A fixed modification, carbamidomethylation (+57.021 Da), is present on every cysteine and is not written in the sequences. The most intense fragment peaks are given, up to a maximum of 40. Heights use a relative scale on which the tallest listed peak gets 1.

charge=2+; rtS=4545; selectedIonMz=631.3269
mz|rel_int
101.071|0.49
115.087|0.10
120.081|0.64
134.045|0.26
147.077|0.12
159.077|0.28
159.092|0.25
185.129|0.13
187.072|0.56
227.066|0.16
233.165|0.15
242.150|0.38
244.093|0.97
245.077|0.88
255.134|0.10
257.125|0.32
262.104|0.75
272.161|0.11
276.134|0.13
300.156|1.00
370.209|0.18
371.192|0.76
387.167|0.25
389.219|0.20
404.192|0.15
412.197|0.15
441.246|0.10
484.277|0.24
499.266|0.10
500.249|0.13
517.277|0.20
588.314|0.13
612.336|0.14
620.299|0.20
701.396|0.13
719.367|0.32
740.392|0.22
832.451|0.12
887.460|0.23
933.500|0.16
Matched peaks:
m/z 134.045: y1 +D
m/z 262.104: y2 +Q
m/z 187.072: b2 +DA
m/z 300.156: b3 +L
m/z 371.192: b4 +A
m/z 484.277: b5 +L
m/z 612.336: b6 +Q
m/z 740.392: b7 +Q
m/z 887.460: b8 +F
m/z 244.093: y2-18
m/z 245.077: y2-17
m/z 159.077: a2
m/z 272.161: a3
m/z 185.129: int(AL)
m/z 242.150: int(LQ)
m/z 257.125: int(QQ)
m/z 276.134: int(QF)
m/z 370.209: int(LQQ)
m/z 389.219: int(QFI)
m/z 404.192: int(QQF)
m/z 441.246: int(ALQQ)
m/z 517.277: int(LQQF)
m/z 101.071: Imm-Q
m/z 120.081: Imm-F
Best hit: DALALQQFIQD, secure
Molecular formula: C56H88N14O19
Theoretical neutral mass: 1260.6350 Da
Error: +3.4 ppm
Explained intensity: 78%
Backbone bonds with an ion: 9 of 10
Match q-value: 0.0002
Neutral mass: 1260.639 Da
Termini: one end was not made by the enzyme
Order not shown by the fragments: D1-A2

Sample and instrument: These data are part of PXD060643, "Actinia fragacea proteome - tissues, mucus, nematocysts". The sample was sourced from Actinia fragacea. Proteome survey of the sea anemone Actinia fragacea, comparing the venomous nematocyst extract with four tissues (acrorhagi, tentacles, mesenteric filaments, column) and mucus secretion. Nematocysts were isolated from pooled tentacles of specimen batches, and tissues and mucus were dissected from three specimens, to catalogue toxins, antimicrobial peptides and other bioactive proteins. Conditions of this sample: extract: SDT buffer protein extract, trypsin digest. Protein cleavage by trypsin. MS/MS on Q Exactive HF, fragmentation by HCD.